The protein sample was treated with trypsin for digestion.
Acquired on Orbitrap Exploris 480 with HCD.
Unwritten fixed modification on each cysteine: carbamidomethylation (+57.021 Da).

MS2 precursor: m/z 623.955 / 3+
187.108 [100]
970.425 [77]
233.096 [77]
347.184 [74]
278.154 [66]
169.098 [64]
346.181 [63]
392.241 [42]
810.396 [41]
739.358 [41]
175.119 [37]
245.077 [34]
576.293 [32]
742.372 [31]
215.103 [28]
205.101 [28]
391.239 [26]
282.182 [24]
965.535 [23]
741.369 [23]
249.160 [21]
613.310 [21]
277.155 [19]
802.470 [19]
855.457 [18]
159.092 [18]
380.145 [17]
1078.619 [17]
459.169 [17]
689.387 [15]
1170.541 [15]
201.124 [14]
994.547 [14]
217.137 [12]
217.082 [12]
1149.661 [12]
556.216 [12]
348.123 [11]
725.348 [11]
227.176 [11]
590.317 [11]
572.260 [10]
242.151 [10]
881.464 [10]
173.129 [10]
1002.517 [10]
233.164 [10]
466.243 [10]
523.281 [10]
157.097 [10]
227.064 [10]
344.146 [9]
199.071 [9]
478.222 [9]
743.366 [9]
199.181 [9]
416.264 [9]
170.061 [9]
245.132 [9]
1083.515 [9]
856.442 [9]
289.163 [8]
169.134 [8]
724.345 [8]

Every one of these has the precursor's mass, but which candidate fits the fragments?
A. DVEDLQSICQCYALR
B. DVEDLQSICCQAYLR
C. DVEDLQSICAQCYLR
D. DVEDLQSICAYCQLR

Option D: DVEDLQSICAYCQLR. b and y ions matched: 9 for A, 9 for B, 10 for C and 12 for D.

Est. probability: 99%
Assigned peaks: [(187.108, "a2"), (970.425, "y7"), (810.396, "y6"), (739.358, "y5"), (175.119, "y1"), (576.293, "y4"), (215.103, "b2"), (459.169, "b4"), (1170.541, "y9"), (572.260, "b5"), (344.146, "b3"), (416.264, "y3"), (1083.515, "y8")]